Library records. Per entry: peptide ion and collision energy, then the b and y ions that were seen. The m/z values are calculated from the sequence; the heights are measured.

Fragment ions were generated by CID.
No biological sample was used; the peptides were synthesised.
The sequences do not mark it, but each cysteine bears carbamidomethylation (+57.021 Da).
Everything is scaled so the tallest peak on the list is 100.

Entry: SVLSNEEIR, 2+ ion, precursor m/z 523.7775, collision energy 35
175.119   5% <y1>
187.108   17% <b2>
288.203   7% <y2>
300.192   12% <b3>
387.224   5% <b4>
417.246   8% <y3>
430.727   100% <y7^2+>
480.261   1% <y8^2+>
501.267   3% <b5>
546.288   6% <y4>
630.309   2% <b6>
660.331   16% <y5>
747.363   51% <y6>
759.352   3% <b7>
860.447   81% <y7>
872.436   4% <b8>

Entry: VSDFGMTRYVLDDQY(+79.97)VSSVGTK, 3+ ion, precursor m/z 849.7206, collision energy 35
248.160   1% <y2>
289.661   2% <y6^2+>
302.135   11% <b3>
305.182   27% <y3>
339.195   1% <y7^2+>
404.250   15% <y4>
447.711   3% <b8^2+>
449.203   10% <b4>
460.710   1% <y8^2+>
491.282   29% <y5>
506.225   8% <b5>
524.739   12% <y9^2+>
529.242   18% <b9^2+>
578.314   94% <y6>
582.253   22% <y10^2+>
635.318   21% <b11^2+>
637.265   11% <b6>
639.766   22% <y11^2+>
677.383   100% <y7>
692.832   21% <b12^2+>
696.308   98% <y12^2+>
738.313   10% <b7>
745.842   13% <y13^2+>
750.345   36% <b13^2+>
814.375   49% <b14^2+>
827.374   20% <y14^2+>
894.414   25% <b8>
905.425   28% <y15^2+>
920.412   71% <y8>
935.890   21% <b15^2+>
955.948   54% <y16^2+>
985.424   26% <b16^2+>
1021.469   37% <y17^2+>
1028.940   17% <b17^2+>
1048.471   20% <y9>
1049.979   76% <y18^2+>
1057.477   32% <b9>
1072.456   13% <b18^2+>
1121.990   9% <b19^2+>
1123.514   57% <y19^2+>
1150.501   7% <b20^2+>
1156.546   64% <b10>
1163.498   34% <y10>
1181.027   74% <y20^2+>
1201.025   4% <b21^2+>
1224.543   29% <y21^2+>
1269.630   32% <b11>
1278.525   43% <y11>
1384.657   17% <b12>
1391.609   20% <y12>
1499.683   16% <b13>

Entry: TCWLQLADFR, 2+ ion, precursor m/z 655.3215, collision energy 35
262.086   27% <b2>
322.187   40% <y2>
375.201   2% <y6^2+>
437.214   37% <y3>
448.165   26% <b3>
508.251   42% <y4>
524.782   6% <y8^2+>
561.249   23% <b4>
604.798   8% <y9^2+>
621.336   46% <y5>
689.308   13% <b5>
749.394   60% <y6>
802.392   25% <b6>
862.478   48% <y7>
873.429   21% <b7>
988.456   21% <b8>
1048.557   100% <y8>
1135.524   5% <b9>

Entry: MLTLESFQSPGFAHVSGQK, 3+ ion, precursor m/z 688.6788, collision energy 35
245.132   6% <b2>
328.180   5% <y6^2+>
346.180   6% <b3>
363.698   1% <y7^2+>
459.264   2% <b4>
514.270   9% <y10^2+>
557.786   19% <y11^2+>
588.306   5% <b5>
621.815   11% <y12^2+>
655.352   2% <y6>
675.338   5% <b6>
695.349   2% <y13^2+>
726.389   1% <y7>
738.865   30% <y14^2+>
803.386   47% <y15^2+>
822.407   2% <b7>
823.406   1% <b15^2+>
859.928   25% <y16^2+>
910.452   100% <y17^2+>
950.465   4% <b8>
959.462   3% <b18^2+>
966.994   7% <y18^2+>
1027.532   4% <y10>
1037.497   1% <b9>
1114.564   2% <y11>
1134.550   2% <b10>

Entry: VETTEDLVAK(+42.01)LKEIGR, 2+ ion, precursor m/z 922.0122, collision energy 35
330.166   2% <b3>
345.224   12% <y3>
474.267   23% <y4>
478.798   1% <y8^2+>
528.332   2% <y9^2+>
560.256   2% <b5>
584.874   7% <y10^2+>
602.362   27% <y5>
621.335   2% <b11^2+>
642.388   6% <y11^2+>
675.283   5% <b6>
685.382   1% <b12^2+>
706.909   6% <y12^2+>
715.446   41% <y6>
757.433   13% <y13^2+>
788.367   8% <b7>
807.957   49% <y14^2+>
872.478   8% <y15^2+>
885.552   39% <y7>
887.436   6% <b8>
956.589   100% <y8>
958.473   6% <b9>
1055.657   51% <y9>
1128.578   7% <b10>
1168.741   35% <y10>
1241.662   6% <b11>
1283.768   27% <y11>
1369.757   1% <b12>
1412.811   10% <y12>
1498.800   11% <b13>
1513.858   4% <y13>
1611.884   10% <b14>
1614.906   4% <y14>
1668.905   2% <b15>

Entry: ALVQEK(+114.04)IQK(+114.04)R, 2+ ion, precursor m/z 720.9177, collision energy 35
284.197   6% <b3>
412.255   5% <b4>
417.257   42% <y2>
448.764   2% <b7^2+>
450.772   3% <y5^2+>
512.793   3% <b8^2+>
515.294   4% <y6^2+>
541.298   13% <b5>
545.315   81% <y3>
579.323   16% <y7^2+>
628.857   100% <y8^2+>
633.862   2% <b9^2+>
658.399   61% <y4>
685.399   9% <y9^2+>
783.436   19% <b6>
896.520   30% <b7>
900.537   51% <y5>
1024.579   20% <b8>
1029.580   56% <y6>
1157.639   26% <y7>
1256.707   4% <y8>
1266.716   27% <b9>

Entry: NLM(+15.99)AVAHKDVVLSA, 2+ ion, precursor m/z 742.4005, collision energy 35
228.134   6% <b2>
290.171   7% <y3>
366.219   2% <y7^2+>
375.170   12% <b3>
377.189   2% <b7^2+>
389.239   5% <y4>
434.748   1% <y8^2+>
441.237   5% <b8^2+>
446.207   13% <b4>
470.267   6% <y9^2+>
488.308   17% <y5>
498.750   8% <b9^2+>
519.801   6% <y10^2+>
545.275   28% <b5>
548.284   18% <b10^2+>
555.319   12% <y11^2+>
597.819   79% <b11^2+>
603.335   5% <y6>
616.312   16% <b6>
628.837   13% <y12^2+>
654.361   100% <b12^2+>
685.379   15% <y13^2+>
697.877   97% <b13^2+>
731.430   14% <y7>
753.371   11% <b7>
868.489   20% <y8>
881.466   7% <b8>
939.526   26% <y9>
996.493   8% <b9>
1038.594   7% <y10>
1095.562   26% <b10>
1109.631   11% <y11>
1194.630   29% <b11>
1256.667   2% <y12>
1307.714   1% <b12>

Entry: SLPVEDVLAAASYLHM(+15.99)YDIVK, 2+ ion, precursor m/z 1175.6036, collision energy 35
359.265   4% <y3>
397.245   8% <b4>
526.287   8% <b5>
637.356   8% <y5>
641.314   14% <b6>
642.818   2% <y10^2+>
678.337   8% <y11^2+>
713.855   6% <y12^2+>
740.383   12% <b7>
749.374   6% <y13^2+>
783.912   16% <b15^2+>
784.391   18% <y6>
853.467   10% <b8>
855.450   16% <y15^2+>
857.429   18% <b16^2+>
912.964   16% <y16^2+>
921.450   44% <y7>
924.504   28% <b9>
977.485   30% <y17^2+>
995.541   20% <b10>
996.475   4% <b18^2+>
1027.019   14% <y18^2+>
1034.534   26% <y8>
1053.017   6% <b19^2+>
1066.578   16% <b11>
1075.546   100% <y19^2+>
1102.551   14% <b20^2+>
1132.088   58% <y20^2+>
1153.610   48% <b12>
1197.597   30% <y9>
1284.629   74% <y10>
1316.673   6% <b13>
1355.666   84% <y11>
1426.703   100% <y12>
1497.741   56% <y13>
1566.816   24% <b15>
1610.825   24% <y14>
1709.893   14% <y15>
1713.852   16% <b16>
1824.920   4% <y16>
1876.915   4% <b17>
1953.963   10% <y17>
1991.942   22% <b18>

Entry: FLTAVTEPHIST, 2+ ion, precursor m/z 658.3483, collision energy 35
261.160   11% <b2>
320.182   2% <y3>
342.172   1% <y6^2+>
362.207   9% <b3>
433.245   10% <b4>
442.230   2% <y8^2+>
457.241   5% <y4>
477.748   1% <y9^2+>
498.761   2% <b9^2+>
528.272   21% <y10^2+>
532.313   34% <b5>
554.293   61% <y5>
555.303   28% <b10^2+>
584.814   3% <y11^2+>
598.819   27% <b11^2+>
633.361   16% <b6>
683.336   30% <y6>
762.403   20% <b7>
784.384   100% <y7>
883.452   34% <y8>
954.489   19% <y9>
996.515   2% <b9>
1055.537   35% <y10>
1109.599   3% <b10>
1196.631   1% <b11>

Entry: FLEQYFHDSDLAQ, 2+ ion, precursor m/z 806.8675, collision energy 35
261.160   1% <b2>
331.198   1% <y3>
390.202   2% <b3>
518.261   3% <b4>
641.772   13% <b10^2+>
676.791   15% <y11^2+>
681.324   4% <b5>
698.314   37% <b11^2+>
733.333   3% <y12^2+>
733.833   100% <b12^2+>
785.342   5% <y7>
828.393   3% <b6>
932.411   6% <y8>
965.452   3% <b7>
1080.479   2% <b8>
1095.474   4% <y9>
1167.510   4% <b9>
1223.533   3% <y10>
1282.537   13% <b10>
1352.575   2% <y11>
1395.622   37% <b11>
1466.659   48% <b12>